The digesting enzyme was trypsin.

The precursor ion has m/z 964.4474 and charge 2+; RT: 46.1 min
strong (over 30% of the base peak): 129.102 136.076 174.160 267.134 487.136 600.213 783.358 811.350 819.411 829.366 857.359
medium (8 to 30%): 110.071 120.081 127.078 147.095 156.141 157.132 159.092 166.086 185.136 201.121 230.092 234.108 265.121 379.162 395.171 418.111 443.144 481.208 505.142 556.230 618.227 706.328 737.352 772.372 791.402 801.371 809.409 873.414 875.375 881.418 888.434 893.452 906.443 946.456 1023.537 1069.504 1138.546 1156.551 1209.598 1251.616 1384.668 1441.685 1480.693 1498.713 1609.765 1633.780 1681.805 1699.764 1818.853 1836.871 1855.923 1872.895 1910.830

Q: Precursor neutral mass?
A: Applying (m/z − 1.00728) × 2 yields 1926.880 Da.

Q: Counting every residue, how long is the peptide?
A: Length: 18 residues.

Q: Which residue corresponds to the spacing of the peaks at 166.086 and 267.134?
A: The match is threonine (T): gap 101.048, residue mass 101.048.

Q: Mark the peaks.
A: [(166.09, "y1"), (267.13, "y2"), (706.33, "b7"), (819.41, "b8"), (906.44, "b9"), (1069.50, "b10"), (1156.55, "b11"), (1384.67, "b13"), (1441.69, "b14"), (1498.71, "b15"), (888.43, "b9-H2O"), (1138.55, "b11-H2O"), (1251.62, "b12-H2O"), (1480.69, "b15-H2O"), (379.16, "GGYT internal"), (110.07, "imm H"), (120.08, "imm F"), (136.08, "imm Y")]

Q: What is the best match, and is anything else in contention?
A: GPSQAQHISYSLDGGYTF (confidence 99%)